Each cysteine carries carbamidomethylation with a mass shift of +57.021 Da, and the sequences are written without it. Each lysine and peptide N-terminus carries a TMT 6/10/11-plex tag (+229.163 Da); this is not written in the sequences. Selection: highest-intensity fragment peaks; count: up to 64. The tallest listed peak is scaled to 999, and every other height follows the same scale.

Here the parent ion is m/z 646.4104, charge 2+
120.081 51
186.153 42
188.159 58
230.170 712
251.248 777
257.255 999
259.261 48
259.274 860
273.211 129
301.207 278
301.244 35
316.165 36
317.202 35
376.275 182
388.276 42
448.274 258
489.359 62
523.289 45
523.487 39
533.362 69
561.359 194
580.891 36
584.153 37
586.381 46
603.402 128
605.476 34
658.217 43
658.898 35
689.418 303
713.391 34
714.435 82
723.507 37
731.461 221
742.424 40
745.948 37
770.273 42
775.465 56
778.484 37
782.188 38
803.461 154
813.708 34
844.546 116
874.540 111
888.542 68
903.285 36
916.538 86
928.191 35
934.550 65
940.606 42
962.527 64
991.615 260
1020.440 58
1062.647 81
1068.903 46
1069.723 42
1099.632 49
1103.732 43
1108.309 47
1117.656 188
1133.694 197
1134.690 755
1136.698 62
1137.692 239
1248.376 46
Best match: AFLQNLK
Certainty: secure
PTMs: only the fixed ones
Calculated mass: 1290.8066 Da
Precursor error: -0.2 ppm
Share of listed intensity explained: 37%
Bond coverage: 6 of 6
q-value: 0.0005
Source protein: cystathionine gamma-lyase (AM593_02859, A0A3L5TR45)
Taxon: Mytilus galloprovincialis
Precursor neutral mass: 1290.806 Da
Order not shown by the fragments: none
Explained peaks: 120.081 is imm. F, 230.170 is cleaved tag, 273.211 is a1, 301.207 is b1, 376.275 is y1, 448.274 is b2, 489.359 is y2, 533.362 is a3, 561.359 is b3, 586.381 is y3-NH3, 603.402 is y3, 689.418 is b4, 714.435 is y4-NH3, 731.461 is y4, 775.465 is a5, 803.461 is b5, 844.546 is y5, 916.538 is b6, 991.615 is y6

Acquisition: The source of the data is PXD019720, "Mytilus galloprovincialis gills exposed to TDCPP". Sample origin: Mytilus galloprovincialis. Sample conditions: run type: fraction series; material: gills; mixed conditions: control, solvent control (acetone) and TDCPP 10 µg/L at 7 and 28 days; extract: high pH reversed-phase peptide fraction; fraction: fraction 8. Digestion protease: trypsin. Instrument of acquisition: LTQ Orbitrap Elite.